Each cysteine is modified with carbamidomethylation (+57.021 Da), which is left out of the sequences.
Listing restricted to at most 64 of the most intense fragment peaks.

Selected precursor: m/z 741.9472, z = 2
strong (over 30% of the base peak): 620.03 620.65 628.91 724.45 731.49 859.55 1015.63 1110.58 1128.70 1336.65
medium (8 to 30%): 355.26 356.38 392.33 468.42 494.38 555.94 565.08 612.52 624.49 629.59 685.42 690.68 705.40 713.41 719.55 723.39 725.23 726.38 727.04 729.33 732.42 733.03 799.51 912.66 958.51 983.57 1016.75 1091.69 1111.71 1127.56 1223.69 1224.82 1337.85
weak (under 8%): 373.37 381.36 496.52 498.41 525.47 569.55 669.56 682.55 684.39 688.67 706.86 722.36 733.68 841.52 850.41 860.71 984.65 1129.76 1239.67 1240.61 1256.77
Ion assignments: 392.33 y4 | 731.49 y7 +PLE | 859.55 y8 +K | 958.51 y9 +V | 1015.63 y10 +G | 1128.70 y11 +L | 565.08 y11^2 | 1256.77 y12 +Q | 628.91 y12^2 | 685.42 y13^2 +I | 355.26 b3 +LIQ | 468.42 b4 +L | 525.47 b5 +G | 624.49 b6 +V | 1091.69 b10 | 713.41 y7-18 | 841.52 y8-18 | 1239.67 y12-17 | 620.03 y12-18^2 | 733.03 precursor-18^2 | 732.42 y7 13C | 860.71 y8 13C | 1016.75 y10 13C | 1129.76 y11 13C | 1240.61 y12-17 13C
Proposed peptides:
#1 LIQLGVKPLESSAK: 0.99
Modifications: none
Share of listed intensity explained: 53%
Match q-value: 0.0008
Protein match: Signal recognition particle subunit SRP72 (SRP72, P38688)
Measured neutral mass: 1481.880 Da
Stretches of unproven order: P8-E10, S11-K14

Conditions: This sample is of Saccharomyces cerevisiae origin. Conditions of this sample: material: mother cells; treatment: alpha-factor synchronization; time: one cell cycle after G1 release; fraction: fraction 22. Digestion enzyme: trypsin. Acquisition instrument: LTQ Orbitrap. Fragment masses are of low resolution, good to about 0.5 m/z.